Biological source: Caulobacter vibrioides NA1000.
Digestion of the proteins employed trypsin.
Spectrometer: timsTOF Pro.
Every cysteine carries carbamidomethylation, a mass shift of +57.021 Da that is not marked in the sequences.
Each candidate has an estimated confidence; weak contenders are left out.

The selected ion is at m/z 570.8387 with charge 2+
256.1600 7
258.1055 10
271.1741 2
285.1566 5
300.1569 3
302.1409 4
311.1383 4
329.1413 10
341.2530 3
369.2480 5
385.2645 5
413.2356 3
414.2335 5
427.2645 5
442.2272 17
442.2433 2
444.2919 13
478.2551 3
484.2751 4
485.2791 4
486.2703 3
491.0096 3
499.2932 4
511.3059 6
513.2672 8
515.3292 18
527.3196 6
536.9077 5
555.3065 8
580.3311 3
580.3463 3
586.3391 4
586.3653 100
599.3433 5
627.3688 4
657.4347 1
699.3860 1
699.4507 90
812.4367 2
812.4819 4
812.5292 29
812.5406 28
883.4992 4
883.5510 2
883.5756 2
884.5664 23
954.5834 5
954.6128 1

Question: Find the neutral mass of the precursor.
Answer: 1139.663 Da, obtained as 2 × (m/z − 1.00728).

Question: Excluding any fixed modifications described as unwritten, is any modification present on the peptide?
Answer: The answer is no.

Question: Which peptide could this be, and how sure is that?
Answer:
- DAAALIAAGVIR [99%]

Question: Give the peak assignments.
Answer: 258.1055 (b3), 271.1741 (y2-NH3), 311.1383 (b4-H2O), 329.1413 (b4), 369.2480 (int(AALI)), 414.2335 (a5), 427.2645 (y4-NH3), 442.2272 (b5), 444.2919 (y4), 515.3292 (y5), 527.3196 (a6), 555.3065 (b6), 586.3653 (y6), 699.4507 (y7), 812.5406 (y8), 883.5756 (y9), 954.6128 (y10)

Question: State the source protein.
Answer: Large ribosomal subunit protein uL15 (rplO, B8H4F3), residues 98 to 109.

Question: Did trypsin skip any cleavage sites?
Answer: No missed sites.

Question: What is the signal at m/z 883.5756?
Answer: mz=883.5756; ion=y9; description=the last 9 residues (ALIAAGVIR), charge 1+

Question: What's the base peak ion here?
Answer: The signal at m/z 586.3653 is annotated y6: the last 6 residues (AAGVIR), charge 1+.